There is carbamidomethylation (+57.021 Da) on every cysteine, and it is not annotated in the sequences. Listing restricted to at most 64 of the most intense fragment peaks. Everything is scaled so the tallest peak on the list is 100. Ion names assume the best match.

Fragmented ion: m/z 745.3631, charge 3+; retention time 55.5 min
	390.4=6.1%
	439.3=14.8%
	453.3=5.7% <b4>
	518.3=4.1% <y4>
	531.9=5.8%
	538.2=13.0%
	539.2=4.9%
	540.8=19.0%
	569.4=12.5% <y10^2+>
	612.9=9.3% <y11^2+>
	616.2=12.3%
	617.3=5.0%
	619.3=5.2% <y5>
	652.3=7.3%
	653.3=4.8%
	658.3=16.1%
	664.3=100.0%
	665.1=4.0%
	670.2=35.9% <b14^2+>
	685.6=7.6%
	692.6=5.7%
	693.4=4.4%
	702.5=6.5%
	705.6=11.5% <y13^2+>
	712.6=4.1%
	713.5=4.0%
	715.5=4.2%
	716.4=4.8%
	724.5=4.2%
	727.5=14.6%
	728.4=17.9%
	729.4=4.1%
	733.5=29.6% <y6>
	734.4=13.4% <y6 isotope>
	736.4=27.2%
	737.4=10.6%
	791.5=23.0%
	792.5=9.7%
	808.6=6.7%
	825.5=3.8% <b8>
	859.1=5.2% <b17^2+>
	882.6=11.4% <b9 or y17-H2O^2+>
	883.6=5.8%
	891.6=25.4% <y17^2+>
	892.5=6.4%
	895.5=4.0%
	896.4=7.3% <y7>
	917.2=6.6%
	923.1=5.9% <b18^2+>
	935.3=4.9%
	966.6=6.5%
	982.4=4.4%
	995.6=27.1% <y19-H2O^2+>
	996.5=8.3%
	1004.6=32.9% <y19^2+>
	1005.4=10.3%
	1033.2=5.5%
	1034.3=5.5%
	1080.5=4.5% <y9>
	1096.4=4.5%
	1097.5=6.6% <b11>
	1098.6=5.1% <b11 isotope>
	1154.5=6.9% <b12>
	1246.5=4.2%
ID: LLPEPTSSGQSGPSYNTQSQR
How sure: almost certain
Calculated mass: 2233.0611 Da; Intensity explained: 37%; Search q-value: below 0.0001; Protein's organism: Magallana gigas; Order not shown by the fragments: P3-E4, P5-S8, G9-Q10, P13-S14, S19-R21

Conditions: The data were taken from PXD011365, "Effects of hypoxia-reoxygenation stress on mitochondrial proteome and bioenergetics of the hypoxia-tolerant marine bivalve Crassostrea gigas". The sample originates from Magallana gigas. The digest was prepared with trypsin. Fragmentation method: CID. Fragment tolerance: 0.5 m/z.